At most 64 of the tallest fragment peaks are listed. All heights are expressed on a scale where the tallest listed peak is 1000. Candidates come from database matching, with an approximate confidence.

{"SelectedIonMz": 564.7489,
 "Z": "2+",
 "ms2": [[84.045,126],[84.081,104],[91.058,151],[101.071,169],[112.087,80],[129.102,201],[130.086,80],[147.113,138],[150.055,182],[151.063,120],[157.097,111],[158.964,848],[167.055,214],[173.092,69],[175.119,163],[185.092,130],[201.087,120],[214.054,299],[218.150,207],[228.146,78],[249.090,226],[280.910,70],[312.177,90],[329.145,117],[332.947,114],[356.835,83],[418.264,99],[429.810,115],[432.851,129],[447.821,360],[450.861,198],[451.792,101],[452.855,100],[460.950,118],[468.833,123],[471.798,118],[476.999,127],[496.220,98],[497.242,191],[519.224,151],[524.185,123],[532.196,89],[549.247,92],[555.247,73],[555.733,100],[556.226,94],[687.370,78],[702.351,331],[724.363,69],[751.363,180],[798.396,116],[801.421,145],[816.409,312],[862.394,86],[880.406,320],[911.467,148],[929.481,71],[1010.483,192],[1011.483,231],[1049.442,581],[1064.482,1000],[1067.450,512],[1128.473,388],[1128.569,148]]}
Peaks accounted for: y8+ (880.406) | y8-CH4SO+ (816.409) | b2+ (249.090) | y2+ (218.150) | y1-H2O+ (129.102) | y7+ (751.363) | y1+ (147.113) | b2-CH4SO+ (185.092) | imm(E-H2O) (84.045) | imm(K-NH3) (84.081) | y4+ (418.264) | y8-H2O+ (862.394) | y1-NH3+ (130.086) | y7-CH4SO+ (687.370)
Ranked matches:
1. TM[Oxidation]EGM[Oxidation]ESIAK, probability 0.90
Chemical formula: C44H77N11O19S2 | Precursor error: -0.5 ppm | Matched intensity: 19% | Measured neutral mass: 1127.483 Da | Stretches of unproven order: T1-M2, G4-E6, S7-I8

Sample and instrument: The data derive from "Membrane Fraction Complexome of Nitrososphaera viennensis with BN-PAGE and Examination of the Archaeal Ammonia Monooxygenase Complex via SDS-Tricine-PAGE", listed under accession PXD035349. organism=Nitrososphaera viennensis EN76. Experimental condition: strain: EN76; material: membrane fraction; medium: freshwater medium with ammonium chloride and pyruvate; setting: continuous bioreactor culture; extract: n-dodecyl-beta-D-maltoside solubilised membrane proteins, gel bands. Enzyme used for proteolysis: trypsin. The experiment used Q Exactive HF as its mass spectrometer. These are deconvoluted peaks, so an ion of higher charge, the precursor included, can appear at its 1+ m/z.